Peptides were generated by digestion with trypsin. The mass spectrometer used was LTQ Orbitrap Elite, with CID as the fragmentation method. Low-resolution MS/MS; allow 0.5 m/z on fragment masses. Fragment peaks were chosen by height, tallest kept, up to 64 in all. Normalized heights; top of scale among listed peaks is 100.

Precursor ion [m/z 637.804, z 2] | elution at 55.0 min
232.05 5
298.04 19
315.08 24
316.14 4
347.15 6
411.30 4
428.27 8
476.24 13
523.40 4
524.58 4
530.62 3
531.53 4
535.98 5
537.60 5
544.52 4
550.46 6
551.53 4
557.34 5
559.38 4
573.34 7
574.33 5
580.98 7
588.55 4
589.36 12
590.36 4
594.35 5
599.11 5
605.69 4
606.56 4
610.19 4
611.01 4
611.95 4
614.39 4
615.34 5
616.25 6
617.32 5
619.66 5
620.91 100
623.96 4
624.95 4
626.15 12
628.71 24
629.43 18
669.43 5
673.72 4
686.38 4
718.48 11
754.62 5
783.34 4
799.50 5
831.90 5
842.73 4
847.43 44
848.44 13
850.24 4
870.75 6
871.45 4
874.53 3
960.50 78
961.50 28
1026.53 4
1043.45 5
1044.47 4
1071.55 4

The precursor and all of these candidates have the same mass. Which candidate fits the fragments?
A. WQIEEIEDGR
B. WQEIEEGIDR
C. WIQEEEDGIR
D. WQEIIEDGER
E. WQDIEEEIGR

A

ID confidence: near certain
Interpreted peaks: y3 +DGR 347.15; y4 +E 476.24; y5 +I 589.36; y6 +E 718.48; y7 +E 847.43; y8 +I 960.50; b2 +WQ 315.08; b3 +I 428.27; b4 +E 557.34; b5 +E 686.38; b6 +I 799.50; b8 +ED 1043.45; y9-NH3 1071.55; b2-NH3 298.04; b3-NH3 411.30; b8-NH3 1026.53; precursor-H2O++ 628.71; y5 M+1 590.36; y7 M+1 848.44; y8 M+1 961.50; b8 M+1 1044.47